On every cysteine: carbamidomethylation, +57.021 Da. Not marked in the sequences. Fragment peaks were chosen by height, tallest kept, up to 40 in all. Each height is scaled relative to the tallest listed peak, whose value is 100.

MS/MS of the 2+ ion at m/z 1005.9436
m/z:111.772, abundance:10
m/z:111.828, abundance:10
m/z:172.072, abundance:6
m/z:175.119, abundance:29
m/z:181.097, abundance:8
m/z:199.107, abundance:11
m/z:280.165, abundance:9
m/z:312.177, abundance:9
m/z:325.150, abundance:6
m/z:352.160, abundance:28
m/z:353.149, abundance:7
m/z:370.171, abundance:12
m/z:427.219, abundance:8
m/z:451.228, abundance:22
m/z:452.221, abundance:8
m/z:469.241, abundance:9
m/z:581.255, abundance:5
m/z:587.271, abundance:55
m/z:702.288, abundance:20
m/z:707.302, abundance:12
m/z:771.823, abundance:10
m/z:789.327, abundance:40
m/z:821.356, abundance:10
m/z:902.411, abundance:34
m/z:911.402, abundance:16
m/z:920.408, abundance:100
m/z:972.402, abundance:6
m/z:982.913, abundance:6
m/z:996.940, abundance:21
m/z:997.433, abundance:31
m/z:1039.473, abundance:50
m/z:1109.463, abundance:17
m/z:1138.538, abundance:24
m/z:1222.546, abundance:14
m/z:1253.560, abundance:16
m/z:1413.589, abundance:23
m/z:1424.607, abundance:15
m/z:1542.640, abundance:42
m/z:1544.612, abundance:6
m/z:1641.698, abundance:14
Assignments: y1 +R (175.119), y2 +H (312.177), y5 +GSM (587.271), y7 +SD (789.327), y8 +L (902.411), y9 +H (1039.473), y10 +V (1138.538), y11 +D (1253.560), y12 +C (1413.589), y12(2+) (707.302), y13 +E (1542.640), y13(2+) (771.823), y14 +V (1641.698), y14(2+) (821.356), y16(2+) +PT (920.408), b2 +GN (172.072), b4 +PT (370.171), b5 +V (469.241), b9 (972.402), b10 +H (1109.463), b11 +L (1222.546), b13 +SD (1424.607), y16-H2O(2+) (911.402), b4-H2O (352.160), b4-NH3 (353.149), b5-H2O (451.228), b6-NH3 (581.255), p-H2O(2+) (996.940), p-NH3(2+) (997.433), int PT-H2O (181.097), int PT (199.107), int PTVE (427.219)
Candidate peptides:
1. GNPTVECDVHLSDGSMHR 99%
Mass error: +2.1 ppm
Intensity explained: 90%
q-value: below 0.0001
Protein's organism: Marchantia polymorpha
Observed mass: 2009.873 Da

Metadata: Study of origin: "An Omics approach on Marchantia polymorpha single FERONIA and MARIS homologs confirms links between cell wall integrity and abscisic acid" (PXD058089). The sample derives from Marchantia polymorpha. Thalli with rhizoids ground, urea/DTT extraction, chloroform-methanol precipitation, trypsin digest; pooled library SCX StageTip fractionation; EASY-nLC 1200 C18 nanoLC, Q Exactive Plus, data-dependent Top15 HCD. The protein sample was treated with trypsin for digestion. The instrument in this experiment was Q Exactive Plus; ions were fragmented by HCD.